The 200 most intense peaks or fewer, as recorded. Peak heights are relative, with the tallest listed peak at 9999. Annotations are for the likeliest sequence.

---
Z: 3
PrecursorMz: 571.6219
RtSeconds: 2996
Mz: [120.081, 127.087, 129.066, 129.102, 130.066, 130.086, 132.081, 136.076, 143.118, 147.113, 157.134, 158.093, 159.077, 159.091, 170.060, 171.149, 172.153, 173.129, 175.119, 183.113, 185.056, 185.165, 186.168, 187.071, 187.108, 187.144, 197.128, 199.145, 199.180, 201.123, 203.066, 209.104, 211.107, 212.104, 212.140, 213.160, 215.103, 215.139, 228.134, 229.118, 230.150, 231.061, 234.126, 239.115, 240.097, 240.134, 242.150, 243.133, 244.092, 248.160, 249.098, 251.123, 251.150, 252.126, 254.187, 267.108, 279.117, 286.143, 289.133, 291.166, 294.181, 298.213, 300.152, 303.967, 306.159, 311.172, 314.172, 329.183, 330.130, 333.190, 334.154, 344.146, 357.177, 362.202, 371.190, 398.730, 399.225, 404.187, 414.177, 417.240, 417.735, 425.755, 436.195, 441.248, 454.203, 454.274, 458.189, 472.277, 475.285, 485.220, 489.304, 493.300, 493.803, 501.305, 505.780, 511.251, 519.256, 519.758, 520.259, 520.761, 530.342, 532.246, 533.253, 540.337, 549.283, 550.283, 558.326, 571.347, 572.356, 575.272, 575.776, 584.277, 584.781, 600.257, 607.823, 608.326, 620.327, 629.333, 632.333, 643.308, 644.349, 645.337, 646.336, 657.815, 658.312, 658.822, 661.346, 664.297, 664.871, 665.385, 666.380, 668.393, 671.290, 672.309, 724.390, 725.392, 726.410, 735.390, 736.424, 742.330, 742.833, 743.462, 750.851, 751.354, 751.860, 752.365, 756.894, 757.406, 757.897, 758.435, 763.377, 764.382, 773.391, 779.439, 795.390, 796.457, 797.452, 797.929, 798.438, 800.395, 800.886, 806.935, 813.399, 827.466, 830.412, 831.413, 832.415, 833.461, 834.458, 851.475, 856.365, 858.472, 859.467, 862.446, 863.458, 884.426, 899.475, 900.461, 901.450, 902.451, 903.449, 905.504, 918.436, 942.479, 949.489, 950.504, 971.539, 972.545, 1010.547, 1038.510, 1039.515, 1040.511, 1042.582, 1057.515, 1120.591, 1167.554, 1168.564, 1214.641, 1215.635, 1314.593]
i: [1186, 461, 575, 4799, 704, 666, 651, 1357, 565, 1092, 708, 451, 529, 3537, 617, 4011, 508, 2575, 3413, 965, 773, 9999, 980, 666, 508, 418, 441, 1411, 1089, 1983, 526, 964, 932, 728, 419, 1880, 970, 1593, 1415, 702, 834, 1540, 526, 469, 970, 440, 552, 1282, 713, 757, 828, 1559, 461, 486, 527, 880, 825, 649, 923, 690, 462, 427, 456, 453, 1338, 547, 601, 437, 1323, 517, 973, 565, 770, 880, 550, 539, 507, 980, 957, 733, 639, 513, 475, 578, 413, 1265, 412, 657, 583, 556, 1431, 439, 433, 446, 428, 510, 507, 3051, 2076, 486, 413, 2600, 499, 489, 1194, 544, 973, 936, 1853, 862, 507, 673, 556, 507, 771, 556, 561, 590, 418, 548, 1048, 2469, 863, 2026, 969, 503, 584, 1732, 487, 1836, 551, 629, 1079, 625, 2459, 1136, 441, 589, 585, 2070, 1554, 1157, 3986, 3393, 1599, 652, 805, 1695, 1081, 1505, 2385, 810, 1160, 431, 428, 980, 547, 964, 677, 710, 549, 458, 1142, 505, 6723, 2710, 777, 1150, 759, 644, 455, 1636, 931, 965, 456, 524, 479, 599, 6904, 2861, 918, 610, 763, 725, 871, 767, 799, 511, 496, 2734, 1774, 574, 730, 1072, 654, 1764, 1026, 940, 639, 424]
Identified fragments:
y1 +R: 175.119
y3 +ND: 404.187
y4 +Q: 532.246
y5 +I: 645.337
y6 +Q: 773.391
y7 +G: 830.412
y8 +A: 901.450
y9 +H: 1038.510
y9^2+: 519.758
y10 +E: 1167.554
y10^2+: 584.277
y11^2+ +F: 657.815
y12^2+ +W: 750.851
y13^2+ +V: 800.395
b2 +LV: 213.160
y1-NH3: 158.093
y8-NH3: 884.426
y9-NH3^2+: 511.251
y10-H2O^2+: 575.272
y12-NH3^2+: 742.330
a2: 185.165
int FEH: 414.177
int WFEH: 600.257
imm(F): 120.081
imm(W): 159.091
a2 13C: 186.168
y9^2+ 13C: 520.259
y9^2+ 13C2: 520.761
y4 13C: 533.253
y10-H2O^2+ 13C: 575.776
y10^2+ 13C: 584.781
y5 13C: 646.336
y11^2+ 13C: 658.312
y12-NH3^2+ 13C: 742.833
y12^2+ 13C: 751.354
y12^2+ 13C2: 751.860
y12^2+ 13C3: 752.365
y7 13C: 831.413
y7 13C2: 832.415
y8 13C: 902.451
y8 13C2: 903.449
y9 13C: 1039.515
y9 13C2: 1040.511
y10 13C: 1168.564
Best match: LVWFEHAGQIQNDR
P(correct): 99%
Monoisotopic mass: 1711.8431 Da
Matched intensity: 39%
Bond coverage: 12 of 13
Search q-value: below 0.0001
Organism: Mus musculus
Measured neutral mass: 1711.844 Da
Stretches of unproven order: N12-D13

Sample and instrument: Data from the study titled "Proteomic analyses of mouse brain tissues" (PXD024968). Source organism: Mus musculus. The digestion used trypsin. How were the spectra acquired? On Q Exactive HF, using HCD.